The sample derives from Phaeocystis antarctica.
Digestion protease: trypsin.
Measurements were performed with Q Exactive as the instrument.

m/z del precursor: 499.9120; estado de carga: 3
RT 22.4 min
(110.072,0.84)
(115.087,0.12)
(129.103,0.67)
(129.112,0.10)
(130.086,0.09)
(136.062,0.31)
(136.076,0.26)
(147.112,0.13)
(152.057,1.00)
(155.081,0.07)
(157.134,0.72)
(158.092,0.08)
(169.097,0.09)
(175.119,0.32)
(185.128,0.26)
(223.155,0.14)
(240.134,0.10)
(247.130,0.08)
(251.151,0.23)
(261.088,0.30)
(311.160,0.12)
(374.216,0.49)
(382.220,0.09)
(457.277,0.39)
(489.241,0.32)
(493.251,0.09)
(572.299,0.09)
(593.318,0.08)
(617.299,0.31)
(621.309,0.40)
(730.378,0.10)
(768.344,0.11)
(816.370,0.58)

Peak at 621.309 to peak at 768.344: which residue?
Gap: 147.035 | Match: methionine (M) with oxidation | Residue mass: 147.035

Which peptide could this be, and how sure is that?
HLNQAGM(ox)LQDGAAR
Confidence: firm, 99%

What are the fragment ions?
175.119 = y1, 374.216 = y4, 489.241 = y5, 617.299 = y6, 730.378 = y7, 251.151 = b2, 493.251 = b4, 247.130 = b4++, 621.309 = b6, 311.160 = b6++, 768.344 = b7, 158.092 = y1-NH3, 223.155 = a2, 593.318 = a6, 110.072 = H immonium

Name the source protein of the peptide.
Protein kinase domain-containing protein (PANT1444_LOCUS8354, A0A7S0EGK7), residues 154 to 167.

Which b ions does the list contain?
b2, b4, b6 and b7.